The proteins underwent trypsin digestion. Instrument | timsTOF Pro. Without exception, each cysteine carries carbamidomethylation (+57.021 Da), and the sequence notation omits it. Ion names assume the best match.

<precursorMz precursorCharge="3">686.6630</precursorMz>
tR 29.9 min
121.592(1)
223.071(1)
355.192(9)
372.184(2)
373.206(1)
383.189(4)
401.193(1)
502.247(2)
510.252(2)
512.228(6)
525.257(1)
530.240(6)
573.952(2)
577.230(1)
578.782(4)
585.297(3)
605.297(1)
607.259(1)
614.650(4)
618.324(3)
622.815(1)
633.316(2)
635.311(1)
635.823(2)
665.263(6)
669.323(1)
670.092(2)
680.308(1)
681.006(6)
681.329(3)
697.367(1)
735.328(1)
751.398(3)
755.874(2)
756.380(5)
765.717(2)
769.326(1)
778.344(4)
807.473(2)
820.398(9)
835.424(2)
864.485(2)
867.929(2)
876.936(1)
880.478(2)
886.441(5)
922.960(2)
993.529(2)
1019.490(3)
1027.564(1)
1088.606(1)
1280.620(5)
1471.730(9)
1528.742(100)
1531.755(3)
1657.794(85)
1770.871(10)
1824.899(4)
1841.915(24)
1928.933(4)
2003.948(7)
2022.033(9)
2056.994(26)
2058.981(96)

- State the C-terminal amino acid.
  K (lysine).

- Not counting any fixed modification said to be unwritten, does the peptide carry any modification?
  No, none.

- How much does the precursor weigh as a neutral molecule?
  A neutral mass of 2056.967 Da follows from (m/z − 1.00728) × 3.

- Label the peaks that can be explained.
  665.263: y6+, 778.344: y7+, 1019.490: y9+, 510.252: y9++, 578.782: y10++, 635.311: y11++, 1471.730: y13+, 1528.742: y14+, 1657.794: y15+, 1770.871: y16+, 1841.915: y17+, 1928.933: y18+, 401.193: b4+, 530.240: b5+, 1280.620: b12+, 697.367: b13++, 755.874: y14-H2O++, 756.380: y14-NH3++, 820.398: y15-H2O++, 876.936: y16-H2O++, 1824.899: y17-NH3+, 383.189: b4-H2O+, 512.228: b5-H2O+, 373.206: a4+, 502.247: a5+

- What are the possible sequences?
  ESALEGTTLHQLLSNDDSK - high, 99%

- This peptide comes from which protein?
  Uncharacterized protein (PDIGIT_LOCUS13086, A0A9W4XYL3), residues 5 to 23.